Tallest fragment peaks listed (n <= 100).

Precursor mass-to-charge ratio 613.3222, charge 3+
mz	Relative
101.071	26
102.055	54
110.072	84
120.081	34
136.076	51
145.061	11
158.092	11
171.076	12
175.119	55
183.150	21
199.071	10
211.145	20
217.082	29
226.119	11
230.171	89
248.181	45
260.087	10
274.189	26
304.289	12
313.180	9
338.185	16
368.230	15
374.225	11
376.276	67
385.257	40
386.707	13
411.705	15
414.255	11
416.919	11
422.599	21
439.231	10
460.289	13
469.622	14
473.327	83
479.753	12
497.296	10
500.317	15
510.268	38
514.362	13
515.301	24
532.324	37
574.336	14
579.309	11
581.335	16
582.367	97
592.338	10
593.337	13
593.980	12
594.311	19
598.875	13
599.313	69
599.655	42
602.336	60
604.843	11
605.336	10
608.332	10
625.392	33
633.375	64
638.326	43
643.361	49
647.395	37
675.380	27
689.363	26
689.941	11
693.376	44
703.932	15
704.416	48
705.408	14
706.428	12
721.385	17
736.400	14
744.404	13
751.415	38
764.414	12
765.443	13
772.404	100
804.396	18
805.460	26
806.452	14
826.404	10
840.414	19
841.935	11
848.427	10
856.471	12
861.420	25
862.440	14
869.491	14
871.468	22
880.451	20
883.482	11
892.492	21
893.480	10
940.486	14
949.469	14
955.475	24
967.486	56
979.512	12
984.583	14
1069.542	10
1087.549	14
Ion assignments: 175.12 = y1 | 338.19 = y2 | 439.23 = y3 | 510.27 = y4 | 638.33 = y5 | 751.42 = y6 | 880.45 = y7 | 967.49 = y8 | 414.26 = b2 | 515.30 = b3 | 643.36 = b4 | 772.40 = b5 | 871.47 = b6 | 1087.55 = b8 | 158.09 = y1-NH3 | 862.44 = y7-H2O | 949.47 = y8-H2O | 497.30 = b3-H2O | 940.49 = b7-H2O | 1069.54 = b8-H2O | 744.40 = a5 | 101.07 = Imm-Q | 102.06 = Imm-E | 136.08 = Imm-Y | 230.17 = intact tag
Possible peptides: {"(tmt)-PSTQEVSELQATYR": "near certain, 99%"}
PTMs: a TMT 6/10/11-plex tag on the N-terminus; Molecular formula: C76[13C]4H129N20[15N]O28; Monoisotopic mass: 1836.9420 Da; Mass error: +1.5 ppm; Cleavages seen: 12 of 13; Stretches of unproven order: P1-S2

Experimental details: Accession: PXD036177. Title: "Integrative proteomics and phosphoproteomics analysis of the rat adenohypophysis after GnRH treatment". The sample derives from Rattus norvegicus. Digestion protease: trypsin. Instrument: Q Exactive HF (fragmentation by HCD).